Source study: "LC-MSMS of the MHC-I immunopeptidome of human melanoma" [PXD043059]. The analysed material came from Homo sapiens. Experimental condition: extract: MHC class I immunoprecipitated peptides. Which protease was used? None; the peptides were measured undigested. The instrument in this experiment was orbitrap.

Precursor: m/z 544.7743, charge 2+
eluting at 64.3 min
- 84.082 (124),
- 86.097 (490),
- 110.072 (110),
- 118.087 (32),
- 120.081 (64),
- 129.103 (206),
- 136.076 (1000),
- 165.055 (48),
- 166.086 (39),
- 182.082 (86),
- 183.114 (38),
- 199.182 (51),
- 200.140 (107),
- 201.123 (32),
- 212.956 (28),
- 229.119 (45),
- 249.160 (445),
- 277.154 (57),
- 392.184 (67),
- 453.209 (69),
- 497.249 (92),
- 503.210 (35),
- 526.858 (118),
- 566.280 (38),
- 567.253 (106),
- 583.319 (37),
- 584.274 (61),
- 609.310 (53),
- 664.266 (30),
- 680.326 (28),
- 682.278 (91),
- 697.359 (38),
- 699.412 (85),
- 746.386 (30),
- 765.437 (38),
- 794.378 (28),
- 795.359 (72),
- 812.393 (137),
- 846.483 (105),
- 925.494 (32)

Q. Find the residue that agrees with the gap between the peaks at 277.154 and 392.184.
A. The separation is 115.030, consistent with aspartate (D) at residue mass 115.027.

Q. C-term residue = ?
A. It is leucine or isoleucine (L/I).

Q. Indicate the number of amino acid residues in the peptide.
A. Length: 9 residues.

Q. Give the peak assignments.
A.
497.249 y4
584.274 y5 +S
697.359 y6 +L
812.393 y7 +D
277.154 b2 +YL
392.184 b3 +D
229.119 y2-NH3
567.253 y5-NH3
680.326 y6-NH3
794.378 y7-H2O
795.359 y7-NH3
249.160 a2
183.114 internal-LS-H2O
201.123 internal-LS
453.209 internal-DLSH
86.097 imm L/I
110.072 imm H
136.076 imm Y

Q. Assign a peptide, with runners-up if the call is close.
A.
1. YLDLSHNNL (98%)

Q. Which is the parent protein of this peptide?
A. Volume-regulated anion channel subunit LRRC8A (LRRC8A, Q8IWT6), residues 689 to 697.

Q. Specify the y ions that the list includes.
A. y4, y5, y6 and y7.